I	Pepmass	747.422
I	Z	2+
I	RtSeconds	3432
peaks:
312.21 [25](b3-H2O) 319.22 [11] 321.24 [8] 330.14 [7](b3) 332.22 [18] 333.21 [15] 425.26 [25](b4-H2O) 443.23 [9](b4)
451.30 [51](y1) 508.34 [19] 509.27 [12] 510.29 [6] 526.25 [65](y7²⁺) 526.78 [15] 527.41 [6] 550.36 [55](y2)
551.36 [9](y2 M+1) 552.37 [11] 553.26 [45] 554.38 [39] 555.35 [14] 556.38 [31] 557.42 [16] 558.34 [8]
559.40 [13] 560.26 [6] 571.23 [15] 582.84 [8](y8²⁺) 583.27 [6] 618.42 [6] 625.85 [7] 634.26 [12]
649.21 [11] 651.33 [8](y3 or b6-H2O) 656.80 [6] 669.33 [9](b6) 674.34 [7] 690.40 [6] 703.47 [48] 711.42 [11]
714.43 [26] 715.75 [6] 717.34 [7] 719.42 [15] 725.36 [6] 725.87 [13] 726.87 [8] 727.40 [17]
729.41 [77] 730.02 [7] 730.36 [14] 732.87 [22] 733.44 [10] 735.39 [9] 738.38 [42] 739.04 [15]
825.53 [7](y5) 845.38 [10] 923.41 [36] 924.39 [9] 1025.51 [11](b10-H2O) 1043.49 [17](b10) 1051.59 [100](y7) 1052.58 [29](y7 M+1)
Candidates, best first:
  DLTIPESSTVK[TMTpro] [0.99]
Molecular formula: C59[13C]7H113N13[15N]2O23; Calculated mass: 1492.8309 Da; Intensity explained: 36%; Organism: Homo sapiens; Neutral mass: 1492.829 Da; Order not shown by the fragments: D1-T3, P5-E6, S7-T9

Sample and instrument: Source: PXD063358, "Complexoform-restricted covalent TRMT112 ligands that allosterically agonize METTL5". The biological source of the sample is Homo sapiens. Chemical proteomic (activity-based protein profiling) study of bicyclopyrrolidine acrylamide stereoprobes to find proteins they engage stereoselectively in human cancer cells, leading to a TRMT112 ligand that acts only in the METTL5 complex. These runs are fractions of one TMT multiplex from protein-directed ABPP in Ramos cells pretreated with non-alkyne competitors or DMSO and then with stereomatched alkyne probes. Ramos cells treated with competitors (50 µM, 3 h) then alkyne probes (10 µM, 1 h); lysate click-conjugated to biotin-azide, streptavidin-enriched, on-bead trypsin digest, TMT labelled, fractionated; C18 nanoLC, Orbitrap MS3-based TMT quantification. Sample conditions: strain: Ramos; material: cells; extract: streptavidin enrichment of probe-labelled proteins (protein-directed ABPP); method: TMT multiplex, MS3, Orbitrap; multiplexed conditions: DMSO or competitors FWG-1A, FWG-1B, FWG-2A, FWG-2B (50 µM, 3 h) followed by alkyne probes FWG-3A, FWG-3B, FWG-4A, FWG-4B (10 µM, 1 h); fraction: 04. The protease used was trypsin. Frag. method: CID. Fragment tolerance: 0.5 m/z.